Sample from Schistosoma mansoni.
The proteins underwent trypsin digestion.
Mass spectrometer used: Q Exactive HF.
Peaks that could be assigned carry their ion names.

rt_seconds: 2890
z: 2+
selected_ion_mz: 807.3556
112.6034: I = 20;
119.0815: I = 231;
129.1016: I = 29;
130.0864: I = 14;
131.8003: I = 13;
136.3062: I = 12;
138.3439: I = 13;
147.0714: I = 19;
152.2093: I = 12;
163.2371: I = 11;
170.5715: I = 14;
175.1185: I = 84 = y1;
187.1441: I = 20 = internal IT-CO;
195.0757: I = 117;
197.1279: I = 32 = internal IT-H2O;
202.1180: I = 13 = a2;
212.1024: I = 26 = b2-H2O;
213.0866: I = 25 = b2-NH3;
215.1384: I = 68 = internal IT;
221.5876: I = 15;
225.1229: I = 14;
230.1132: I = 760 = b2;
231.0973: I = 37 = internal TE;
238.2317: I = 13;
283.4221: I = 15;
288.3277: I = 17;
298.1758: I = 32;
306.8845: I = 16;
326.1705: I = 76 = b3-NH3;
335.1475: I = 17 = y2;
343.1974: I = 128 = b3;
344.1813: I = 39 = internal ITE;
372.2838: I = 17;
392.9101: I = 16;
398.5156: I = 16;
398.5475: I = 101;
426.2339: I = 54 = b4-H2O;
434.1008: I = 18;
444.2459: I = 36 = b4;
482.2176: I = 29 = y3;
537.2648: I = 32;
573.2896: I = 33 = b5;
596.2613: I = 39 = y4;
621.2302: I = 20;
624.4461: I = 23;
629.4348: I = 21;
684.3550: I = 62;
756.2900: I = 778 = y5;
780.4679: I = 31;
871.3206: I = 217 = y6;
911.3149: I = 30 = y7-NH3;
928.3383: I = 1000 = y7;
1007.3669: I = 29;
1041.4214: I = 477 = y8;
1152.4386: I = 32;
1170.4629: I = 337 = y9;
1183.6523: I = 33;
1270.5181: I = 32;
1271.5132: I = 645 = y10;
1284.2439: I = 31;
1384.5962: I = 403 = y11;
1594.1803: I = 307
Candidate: TQITELGN(+0.98)C(+57.02)NFC(+57.02)R, probability 99%
Chemical formula: C65H104N20O24S2
Theoretical neutral mass: 1612.6974 Da
Precursor mass error: -0.5 ppm
Share of listed intensity explained: 79%
Cleavages seen: 11 of 12
Species: Schistosoma mansoni
Measured neutral mass: 1612.697 Da